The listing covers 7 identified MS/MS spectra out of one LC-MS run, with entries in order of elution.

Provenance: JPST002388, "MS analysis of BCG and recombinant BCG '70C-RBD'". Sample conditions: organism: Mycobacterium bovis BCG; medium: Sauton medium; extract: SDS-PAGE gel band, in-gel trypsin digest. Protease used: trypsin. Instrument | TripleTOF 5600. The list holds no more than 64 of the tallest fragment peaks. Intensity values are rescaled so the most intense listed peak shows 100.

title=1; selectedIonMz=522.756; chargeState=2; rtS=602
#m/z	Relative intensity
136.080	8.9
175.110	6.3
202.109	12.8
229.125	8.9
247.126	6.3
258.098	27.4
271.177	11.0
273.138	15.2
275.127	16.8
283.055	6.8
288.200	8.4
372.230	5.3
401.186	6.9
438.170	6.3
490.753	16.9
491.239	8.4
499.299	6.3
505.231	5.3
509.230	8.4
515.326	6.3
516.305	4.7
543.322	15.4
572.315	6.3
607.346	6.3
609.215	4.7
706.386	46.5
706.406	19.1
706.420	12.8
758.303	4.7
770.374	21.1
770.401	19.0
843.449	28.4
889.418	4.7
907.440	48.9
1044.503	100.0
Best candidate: HHYAM(+15.99)TLR, probability 98%
Formula: C45H69N15O12S
Theoretical neutral mass: 1043.4971 Da
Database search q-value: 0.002
Precursor neutral mass: 1043.497 Da
Matched peaks:
- y2, 288.200
- y6, 770.374
- y7, 907.440
- b2, 275.127
- b4, 509.230
- y2-17, 271.177
- y3-17, 372.230
- y5-64, 543.322
- y6-64, 706.386
- y7-18, 889.418
- a2, 247.126
- precursor-64^2, 490.753
- precursor, 1044.503

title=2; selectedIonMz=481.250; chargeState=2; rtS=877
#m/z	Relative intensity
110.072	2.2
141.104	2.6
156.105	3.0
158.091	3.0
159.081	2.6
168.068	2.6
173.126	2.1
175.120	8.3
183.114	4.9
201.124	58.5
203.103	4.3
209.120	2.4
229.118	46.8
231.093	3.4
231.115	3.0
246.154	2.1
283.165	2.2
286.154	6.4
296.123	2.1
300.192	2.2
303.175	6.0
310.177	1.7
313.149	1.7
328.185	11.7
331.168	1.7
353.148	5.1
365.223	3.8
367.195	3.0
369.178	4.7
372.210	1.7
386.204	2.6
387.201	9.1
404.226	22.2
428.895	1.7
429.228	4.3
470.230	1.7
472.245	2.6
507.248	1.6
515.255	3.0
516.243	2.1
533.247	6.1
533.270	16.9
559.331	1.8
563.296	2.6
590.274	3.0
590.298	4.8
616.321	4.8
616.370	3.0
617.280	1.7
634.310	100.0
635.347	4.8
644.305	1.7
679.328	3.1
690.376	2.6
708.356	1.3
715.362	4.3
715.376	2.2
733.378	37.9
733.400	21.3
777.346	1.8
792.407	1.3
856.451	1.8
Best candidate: DLVTETGAR, probability 99%
Formula: C39H68N12O16
Theoretical neutral mass: 960.4876 Da
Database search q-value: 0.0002
Precursor neutral mass: 960.485 Da
Matched peaks:
- y1, 175.120
- y2, 246.154
- y3, 303.175
- y4, 404.226
- y5, 533.270
- y6, 634.310
- y7, 733.378
- y7^2, 367.195
- b2, 229.118
- b3, 328.185
- b4, 429.228
- y1-17, 158.091
- y3-17, 286.154
- y4-17, 387.201
- y5-18, 515.255
- y5-17, 516.243
- y6-17, 617.280
- y7-18, 715.376
- b3-18, 310.177
- a2, 201.124
- a3, 300.192
- precursor-18^2, 472.245

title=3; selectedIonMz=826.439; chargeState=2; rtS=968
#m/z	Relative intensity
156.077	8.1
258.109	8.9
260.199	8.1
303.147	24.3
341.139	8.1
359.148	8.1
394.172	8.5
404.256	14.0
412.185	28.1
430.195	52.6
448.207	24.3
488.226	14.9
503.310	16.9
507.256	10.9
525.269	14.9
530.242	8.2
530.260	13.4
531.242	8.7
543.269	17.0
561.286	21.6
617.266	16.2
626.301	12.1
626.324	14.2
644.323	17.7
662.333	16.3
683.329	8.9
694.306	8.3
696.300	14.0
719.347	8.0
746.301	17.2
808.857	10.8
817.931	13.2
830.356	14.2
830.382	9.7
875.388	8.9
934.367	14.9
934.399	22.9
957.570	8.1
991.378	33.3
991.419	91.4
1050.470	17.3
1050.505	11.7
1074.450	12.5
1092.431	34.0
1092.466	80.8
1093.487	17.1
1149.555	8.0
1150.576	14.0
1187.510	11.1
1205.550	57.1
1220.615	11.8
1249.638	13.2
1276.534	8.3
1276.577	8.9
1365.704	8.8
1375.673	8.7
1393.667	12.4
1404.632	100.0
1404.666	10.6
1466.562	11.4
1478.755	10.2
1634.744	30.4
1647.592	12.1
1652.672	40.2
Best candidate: SSYSDRPGTVVVGSIK, probability 90%
Formula: C71H118N20O25
Theoretical neutral mass: 1650.8577 Da
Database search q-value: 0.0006
Precursor neutral mass: 1650.863 Da
Matched peaks:
- y2, 260.199
- y4, 404.256
- y5, 503.310
- b6, 696.300
- b10, 1050.470
- b11, 1149.555
- b9-17, 934.399
- b13-18^2, 644.323
- b14-17, 1375.673
- precursor-17^2, 817.931

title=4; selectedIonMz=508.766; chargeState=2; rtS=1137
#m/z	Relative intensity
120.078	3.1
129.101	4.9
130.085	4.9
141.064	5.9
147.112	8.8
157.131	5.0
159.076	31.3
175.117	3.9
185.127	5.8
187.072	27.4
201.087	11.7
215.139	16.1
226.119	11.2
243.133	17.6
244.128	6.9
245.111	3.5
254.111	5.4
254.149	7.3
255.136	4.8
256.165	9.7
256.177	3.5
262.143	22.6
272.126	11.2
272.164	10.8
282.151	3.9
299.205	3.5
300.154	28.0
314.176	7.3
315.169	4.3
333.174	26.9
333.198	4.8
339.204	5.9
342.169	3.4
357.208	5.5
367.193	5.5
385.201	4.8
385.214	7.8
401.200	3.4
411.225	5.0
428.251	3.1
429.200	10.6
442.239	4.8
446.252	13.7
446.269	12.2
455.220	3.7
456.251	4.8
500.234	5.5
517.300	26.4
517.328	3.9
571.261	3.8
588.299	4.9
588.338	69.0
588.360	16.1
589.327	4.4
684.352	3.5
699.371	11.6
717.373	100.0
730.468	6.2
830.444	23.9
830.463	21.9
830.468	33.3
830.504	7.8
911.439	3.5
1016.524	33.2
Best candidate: DALEAALADK, probability 99%
Formula: C43H73N11O17
Theoretical neutral mass: 1015.5186 Da
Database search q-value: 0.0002
Precursor neutral mass: 1015.517 Da
Matched peaks:
- y1, 147.112
- y2, 262.143
- y3, 333.174
- y4, 446.269
- y5, 517.300
- y6, 588.338
- y7, 717.373
- y8, 830.463
- b2, 187.072
- b3, 300.154
- b4, 429.200
- b5, 500.234
- b6, 571.261
- b7, 684.352
- y1-18, 129.101
- y1-17, 130.085
- y2-18, 244.128
- y2-17, 245.111
- y3-18, 315.169
- y4-18, 428.251
- y7-18, 699.371
- a2, 159.076
- a3, 272.164
- a4, 401.200
- precursor, 1016.524
- internal AL, 185.127
- internal EA, 201.087
- internal LE-28, 215.139
- internal LE, 243.133
- internal AAL, 256.165
- internal EAA, 272.126

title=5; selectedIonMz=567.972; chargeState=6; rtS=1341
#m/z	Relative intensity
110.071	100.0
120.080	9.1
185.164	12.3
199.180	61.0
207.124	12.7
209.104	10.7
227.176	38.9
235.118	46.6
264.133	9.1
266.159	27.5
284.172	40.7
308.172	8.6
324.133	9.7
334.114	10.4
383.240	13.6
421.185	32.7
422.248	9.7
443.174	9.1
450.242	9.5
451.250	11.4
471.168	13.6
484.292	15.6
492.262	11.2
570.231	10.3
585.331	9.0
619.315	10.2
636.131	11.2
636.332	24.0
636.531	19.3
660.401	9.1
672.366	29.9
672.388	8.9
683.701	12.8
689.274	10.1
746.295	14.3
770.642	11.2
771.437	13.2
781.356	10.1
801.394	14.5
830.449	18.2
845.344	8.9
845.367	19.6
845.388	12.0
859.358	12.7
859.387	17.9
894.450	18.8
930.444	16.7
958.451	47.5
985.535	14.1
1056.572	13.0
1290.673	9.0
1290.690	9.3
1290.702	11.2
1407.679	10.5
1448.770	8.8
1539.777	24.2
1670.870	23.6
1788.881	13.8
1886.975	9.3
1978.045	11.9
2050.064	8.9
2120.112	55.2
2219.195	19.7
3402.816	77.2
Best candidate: LLVDM(+15.99)AHFAGLVAAGLHPSPVPHADVVSTTVHK, probability 90%
Formula: C154H244N42O43S
Theoretical neutral mass: 3401.7918 Da
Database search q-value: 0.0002
Precursor neutral mass: 3401.788 Da
Matched peaks:
- y2, 284.172
- y3, 383.240
- y4, 484.292
- y5, 585.331
- y6, 672.366
- y7, 771.437
- y9, 985.535
- y10, 1056.572
- y12, 1290.673
- y16, 1670.870
- y19, 1978.045
- y20^3, 683.701
- y21, 2120.112
- y22, 2219.195
- b2, 227.176
- y2-18, 266.159
- a2, 199.180
- precursor, 3402.816
- internal GLH, 308.172
- internal HAD, 324.133
- internal PHAD, 421.185
- internal DM(+15.99)AH, 471.168
- internal PHADVV, 619.315
- immonium H, 110.071
- immonium F, 120.080

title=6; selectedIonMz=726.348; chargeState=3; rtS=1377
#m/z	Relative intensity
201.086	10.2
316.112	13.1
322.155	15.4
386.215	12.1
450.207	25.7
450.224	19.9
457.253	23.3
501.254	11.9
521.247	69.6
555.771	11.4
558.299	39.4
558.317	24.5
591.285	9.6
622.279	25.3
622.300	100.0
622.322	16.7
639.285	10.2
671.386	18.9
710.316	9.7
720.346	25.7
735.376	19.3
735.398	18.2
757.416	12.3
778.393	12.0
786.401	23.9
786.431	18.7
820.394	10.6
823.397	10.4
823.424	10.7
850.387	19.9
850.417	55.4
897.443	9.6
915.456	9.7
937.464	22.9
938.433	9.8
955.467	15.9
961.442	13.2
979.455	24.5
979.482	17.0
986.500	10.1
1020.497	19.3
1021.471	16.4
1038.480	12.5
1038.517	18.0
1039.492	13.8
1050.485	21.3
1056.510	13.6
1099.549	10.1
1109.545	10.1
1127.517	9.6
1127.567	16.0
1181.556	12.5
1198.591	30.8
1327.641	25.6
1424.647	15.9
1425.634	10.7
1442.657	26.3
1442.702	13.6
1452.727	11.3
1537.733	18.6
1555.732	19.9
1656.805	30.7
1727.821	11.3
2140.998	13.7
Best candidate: QNYLHALDTAAEDLTAQM(+15.99)R, probability 99%
Formula: C91H145N27O33S
Theoretical neutral mass: 2176.0219 Da
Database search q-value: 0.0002
Precursor neutral mass: 2176.022 Da
Matched peaks:
- y2, 322.155
- y3, 450.207
- y4, 521.247
- y5, 622.300
- y6, 735.376
- y7, 850.417
- y8, 979.455
- y9, 1050.485
- b8, 955.467
- b9, 1056.510
- b10, 1127.567
- b11, 1198.591
- b12, 1327.641
- b13, 1442.657
- b14, 1555.732
- b15, 1656.805
- b16, 1727.821
- y3-64, 386.215
- y4-64, 457.253
- y5-64, 558.299
- y6-64, 671.386
- y8-64, 915.456
- y8-18, 961.442
- b4-18, 501.254
- b5-17, 639.285
- b6-17, 710.316
- b7-17, 823.397
- b8-18, 937.464
- b8-17, 938.433
- b9-18, 1038.517
- b9-17, 1039.492
- b10-18, 1109.545
- b10-17^2, 555.771
- b11-17, 1181.556
- b11-17^2, 591.285
- b13-18, 1424.647
- b13-17, 1425.634
- b14-18, 1537.733
- b15-17^2, 820.394
- a10, 1099.549
- precursor-18^3, 720.346
- internal AE, 201.086

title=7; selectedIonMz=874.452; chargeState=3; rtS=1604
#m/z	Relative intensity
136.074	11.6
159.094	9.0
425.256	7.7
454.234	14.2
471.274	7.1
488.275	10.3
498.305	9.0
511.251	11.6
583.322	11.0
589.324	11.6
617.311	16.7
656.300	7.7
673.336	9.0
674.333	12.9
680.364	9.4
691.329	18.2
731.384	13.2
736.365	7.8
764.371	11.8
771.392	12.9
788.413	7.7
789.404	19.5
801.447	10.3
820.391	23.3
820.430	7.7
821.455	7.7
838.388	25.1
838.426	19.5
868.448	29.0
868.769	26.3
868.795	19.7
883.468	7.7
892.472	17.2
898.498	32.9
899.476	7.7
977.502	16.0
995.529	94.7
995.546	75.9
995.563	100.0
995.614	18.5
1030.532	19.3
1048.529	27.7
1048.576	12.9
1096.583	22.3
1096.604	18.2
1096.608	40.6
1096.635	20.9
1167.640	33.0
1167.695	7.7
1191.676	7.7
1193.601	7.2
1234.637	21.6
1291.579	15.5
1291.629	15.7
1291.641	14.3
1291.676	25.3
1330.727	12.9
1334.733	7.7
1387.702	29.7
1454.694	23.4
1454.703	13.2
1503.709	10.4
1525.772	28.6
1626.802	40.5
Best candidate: QAGTLGYFPLWGYATPPAIELAER, probability 90%
Formula: C124H181N29O34
Theoretical neutral mass: 2620.3326 Da
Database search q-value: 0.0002
Precursor neutral mass: 2620.334 Da
Matched peaks:
- y4, 488.275
- y7, 801.447
- y8, 898.498
- y9, 995.546
- y10, 1096.604
- y11, 1167.640
- y13, 1387.702
- y16^2, 892.472
- b7, 691.329
- b8, 838.426
- b10, 1048.529
- b11, 1234.637
- b12, 1291.641
- b13, 1454.703
- b14, 1525.772
- b15, 1626.802
- y16-18^2, 883.468
- b5-17, 454.234
- b6-17, 511.251
- b7-18, 673.336
- b8-18, 820.391
- b10-18, 1030.532
- precursor-18^3, 868.448
- precursor-17^3, 868.769
- internal PLWGY, 617.311
- immonium Y, 136.074
- immonium W, 159.094